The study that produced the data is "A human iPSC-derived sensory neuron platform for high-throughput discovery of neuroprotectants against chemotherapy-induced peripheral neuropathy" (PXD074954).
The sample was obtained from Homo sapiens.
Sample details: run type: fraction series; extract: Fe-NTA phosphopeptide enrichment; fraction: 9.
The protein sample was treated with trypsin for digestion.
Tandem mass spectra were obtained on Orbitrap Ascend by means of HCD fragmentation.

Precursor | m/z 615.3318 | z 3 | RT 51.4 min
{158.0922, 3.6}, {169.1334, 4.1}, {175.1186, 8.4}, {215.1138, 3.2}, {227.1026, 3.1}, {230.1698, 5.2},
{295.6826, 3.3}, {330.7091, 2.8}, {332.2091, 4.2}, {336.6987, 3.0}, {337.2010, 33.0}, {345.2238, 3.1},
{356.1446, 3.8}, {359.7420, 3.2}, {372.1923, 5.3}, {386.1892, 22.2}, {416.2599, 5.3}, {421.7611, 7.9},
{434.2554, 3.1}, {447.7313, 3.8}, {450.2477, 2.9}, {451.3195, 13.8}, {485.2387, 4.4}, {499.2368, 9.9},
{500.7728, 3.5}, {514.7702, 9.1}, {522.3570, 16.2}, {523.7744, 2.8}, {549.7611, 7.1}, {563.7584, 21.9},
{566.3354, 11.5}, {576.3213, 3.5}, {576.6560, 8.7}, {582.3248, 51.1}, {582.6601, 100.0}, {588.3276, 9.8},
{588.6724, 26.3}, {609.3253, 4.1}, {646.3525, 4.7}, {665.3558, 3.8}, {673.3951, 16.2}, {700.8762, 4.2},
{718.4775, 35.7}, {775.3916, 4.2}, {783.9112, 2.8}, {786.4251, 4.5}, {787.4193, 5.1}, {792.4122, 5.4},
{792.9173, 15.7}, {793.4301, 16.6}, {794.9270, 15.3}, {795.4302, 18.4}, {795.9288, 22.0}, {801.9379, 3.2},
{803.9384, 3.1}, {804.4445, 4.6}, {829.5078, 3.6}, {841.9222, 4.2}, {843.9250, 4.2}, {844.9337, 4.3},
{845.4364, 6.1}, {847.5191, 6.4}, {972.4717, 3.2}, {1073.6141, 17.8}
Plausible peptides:
1. (tmtpro)-ERT(ph)PEEPVAK(tmtpro) (99%)
Elemental formula: C65[13C]14H133N16[15N]4O27P; Monoisotopic mass: 1842.9738 Da; Precursor mass error: -0.1 ppm; Matched intensity: 34%; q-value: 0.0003; Organism: Homo sapiens; Measured neutral mass: 1842.974 Da; Order not shown by the fragments: P4-E5, P7-V8
Fragment matches: 295.68: b2++; 337.20: b3-H3PO4++; 356.14: internal PEE; 359.74: y4++; 386.19: b3++; 434.26: b1+; 450.25: b5-H3PO4++; 451.32: y1+; 499.24: b5++; 514.77: b6-H3PO4++; 522.36: y2+; 563.76: b6++; 609.33: p-H2O+++; 673.40: b3-H3PO4+; 718.48: y4+; 829.51: y5-H2O+; 847.52: y5+; 1073.61: y7+